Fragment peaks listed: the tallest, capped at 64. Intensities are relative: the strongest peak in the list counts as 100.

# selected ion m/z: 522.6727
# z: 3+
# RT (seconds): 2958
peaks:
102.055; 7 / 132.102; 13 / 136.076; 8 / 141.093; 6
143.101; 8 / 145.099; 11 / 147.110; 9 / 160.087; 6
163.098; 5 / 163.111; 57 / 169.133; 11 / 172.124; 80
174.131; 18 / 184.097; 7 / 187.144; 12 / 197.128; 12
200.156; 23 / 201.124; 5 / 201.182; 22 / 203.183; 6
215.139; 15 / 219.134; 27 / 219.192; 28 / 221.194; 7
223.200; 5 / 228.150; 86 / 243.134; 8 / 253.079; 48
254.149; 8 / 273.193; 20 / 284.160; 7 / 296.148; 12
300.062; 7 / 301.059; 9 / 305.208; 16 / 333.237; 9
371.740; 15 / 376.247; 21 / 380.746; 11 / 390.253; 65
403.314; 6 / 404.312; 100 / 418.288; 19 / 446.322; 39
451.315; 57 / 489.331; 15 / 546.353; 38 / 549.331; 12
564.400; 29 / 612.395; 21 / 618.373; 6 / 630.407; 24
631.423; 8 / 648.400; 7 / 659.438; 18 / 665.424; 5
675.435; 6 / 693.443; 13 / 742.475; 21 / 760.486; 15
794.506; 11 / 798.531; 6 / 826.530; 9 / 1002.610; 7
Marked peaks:
451.315: y1
546.353: b3
564.400: y2
742.475: b5-H2O
376.247: b1
659.438: b4
760.486: b5
489.331: b2
693.443: y3
102.055: immonium E
1002.610: b7
675.435: y3-H2O
First choice: [iTRAQ8plex]-ALGITLELK[iTRAQ8plex]
Confidence: 99%
Not ruled out: none found
Modified residues: an iTRAQ 8-plex tag on the N-terminus and an iTRAQ 8-plex tag on K9
Calculated monoisotopic mass: 1565.0014 Da
Precursor error: -3.2 ppm
Cleavages seen: 8 of 8
Protein: Glutathione S-transferase (C7M84_014564, A0A3R7Q373)
Location: 82-90
Observed mass: 1564.996 Da

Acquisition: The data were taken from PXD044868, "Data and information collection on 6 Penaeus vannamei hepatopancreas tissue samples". The sample originates from Penaeus vannamei. Recorded for this sample: material: hepatopancreas; treatment: white spot syndrome virus infection; time: 12 h post infection. The proteins underwent trypsin digestion. Acquired on Q Exactive HF.